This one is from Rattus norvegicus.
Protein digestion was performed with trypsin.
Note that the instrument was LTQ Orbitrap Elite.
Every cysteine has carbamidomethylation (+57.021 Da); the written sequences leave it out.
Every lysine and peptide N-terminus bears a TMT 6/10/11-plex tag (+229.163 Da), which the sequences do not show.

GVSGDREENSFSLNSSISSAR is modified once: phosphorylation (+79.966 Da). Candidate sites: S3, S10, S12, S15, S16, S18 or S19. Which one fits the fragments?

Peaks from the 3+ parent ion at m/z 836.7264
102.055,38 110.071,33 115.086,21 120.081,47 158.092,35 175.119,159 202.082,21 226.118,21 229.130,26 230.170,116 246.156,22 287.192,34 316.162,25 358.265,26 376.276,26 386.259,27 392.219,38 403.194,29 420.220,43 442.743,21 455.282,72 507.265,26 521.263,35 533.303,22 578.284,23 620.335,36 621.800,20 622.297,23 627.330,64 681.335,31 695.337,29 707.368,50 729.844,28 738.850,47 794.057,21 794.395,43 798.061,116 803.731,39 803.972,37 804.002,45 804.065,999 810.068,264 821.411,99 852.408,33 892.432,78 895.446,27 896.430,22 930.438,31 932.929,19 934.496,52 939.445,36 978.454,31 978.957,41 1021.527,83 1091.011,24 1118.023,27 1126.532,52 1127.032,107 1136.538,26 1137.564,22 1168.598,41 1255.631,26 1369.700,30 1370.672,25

y16²⁺ at 892.432, y18²⁺ at 978.454 and y12 at 1255.631: consistent with S3, not with S10. Ion(s) y16²⁺ at 892.432, y10 at 1021.527 and y11 at 1168.598: match for S3, no match for S12. With the modification on S3 there is a fit to y8 at 821.411, y16²⁺ at 892.432 and y10 at 1021.527; with it on S15 there is not. So it is S3: GVS[Phospho]GDREENSFSLNSSISSAR.

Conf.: 99%
Peaks accounted for: precursor-H3PO4³⁺ at 804.065, y1 at 175.119, whole tag at 230.170, y8 at 821.411, y10 at 1021.527, y16²⁺ at 892.432, b3-H3PO4 at 455.282, b5-H3PO4 at 627.330, y9 at 934.496, y7 at 707.368, imm. F at 120.081, b12-H3PO4²⁺ at 738.850, y4 at 420.220, y18²⁺+i at 978.957, y11 at 1168.598, b6-H3PO4²⁺ at 392.219, imm. E at 102.055, y6 at 620.335, b16-H3PO4²⁺ at 939.445, b8-H3PO4²⁺ at 521.263, y1-NH3 at 158.092, b1 at 287.192, b14-H3PO4²⁺ at 852.408, y18²⁺ at 978.454, y4-NH3 at 403.194, b11-H3PO4²⁺ at 695.337, b2 at 386.259, a2 at 358.265, y12 at 1255.631, y2-NH3 at 229.130, y3-NH3 at 316.162, b9-H3PO4²⁺ at 578.284, b10-H3PO4²⁺+i at 622.297, y2 at 246.156, y5 at 533.303, internal NS at 202.082, b10-H3PO4²⁺ at 621.800